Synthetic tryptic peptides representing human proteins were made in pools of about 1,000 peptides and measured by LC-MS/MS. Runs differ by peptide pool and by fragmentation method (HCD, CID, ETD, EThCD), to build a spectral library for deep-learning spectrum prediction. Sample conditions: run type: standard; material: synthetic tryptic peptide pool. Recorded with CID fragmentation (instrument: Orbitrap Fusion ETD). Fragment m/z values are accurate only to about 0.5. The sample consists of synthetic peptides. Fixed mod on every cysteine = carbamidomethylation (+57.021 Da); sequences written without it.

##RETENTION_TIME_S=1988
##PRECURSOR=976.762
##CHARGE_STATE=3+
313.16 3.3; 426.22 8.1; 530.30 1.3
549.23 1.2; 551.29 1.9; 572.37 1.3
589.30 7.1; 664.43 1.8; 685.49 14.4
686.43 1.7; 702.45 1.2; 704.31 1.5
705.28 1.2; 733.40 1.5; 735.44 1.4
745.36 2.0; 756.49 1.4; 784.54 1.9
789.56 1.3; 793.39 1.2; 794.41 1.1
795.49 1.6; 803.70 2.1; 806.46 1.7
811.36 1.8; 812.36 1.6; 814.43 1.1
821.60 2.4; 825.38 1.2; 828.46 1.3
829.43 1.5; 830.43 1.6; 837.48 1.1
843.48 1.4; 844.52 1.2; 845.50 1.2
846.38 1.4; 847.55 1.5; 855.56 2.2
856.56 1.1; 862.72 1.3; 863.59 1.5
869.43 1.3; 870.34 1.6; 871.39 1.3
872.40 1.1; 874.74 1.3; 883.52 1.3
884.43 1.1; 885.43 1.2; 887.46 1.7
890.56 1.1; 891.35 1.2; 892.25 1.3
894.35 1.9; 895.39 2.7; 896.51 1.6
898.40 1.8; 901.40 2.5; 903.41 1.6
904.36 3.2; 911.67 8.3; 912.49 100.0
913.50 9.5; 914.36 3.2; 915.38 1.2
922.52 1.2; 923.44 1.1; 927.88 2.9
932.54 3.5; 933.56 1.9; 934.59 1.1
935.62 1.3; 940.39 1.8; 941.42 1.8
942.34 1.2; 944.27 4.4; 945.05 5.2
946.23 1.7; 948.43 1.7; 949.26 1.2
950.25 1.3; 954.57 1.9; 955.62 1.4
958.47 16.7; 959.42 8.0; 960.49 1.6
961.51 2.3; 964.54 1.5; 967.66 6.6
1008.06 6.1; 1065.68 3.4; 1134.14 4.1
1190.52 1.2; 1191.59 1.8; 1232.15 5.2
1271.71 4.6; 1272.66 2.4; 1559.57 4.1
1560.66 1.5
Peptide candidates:
  MSSCPVHDCPSWDPERLEPVETGSR, probability 90%
Elemental formula: C121H186N36O43S3; Explained intensity: 13%; Bond coverage: 8 of 24; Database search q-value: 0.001; Residues the ladder does not order: M1-S2, S3-C4, P5-V6, P10-D13, P14-E18, P19-R25
Assigned peaks:
y7 745.36
y12++ 685.49
y16++ 927.88
y17++ +C 1008.06
y18++ +D 1065.68
y19++ +H 1134.14
y21++ +PV 1232.15
y23+++ +SC 904.36
b13 1559.57
b13 13C 1560.66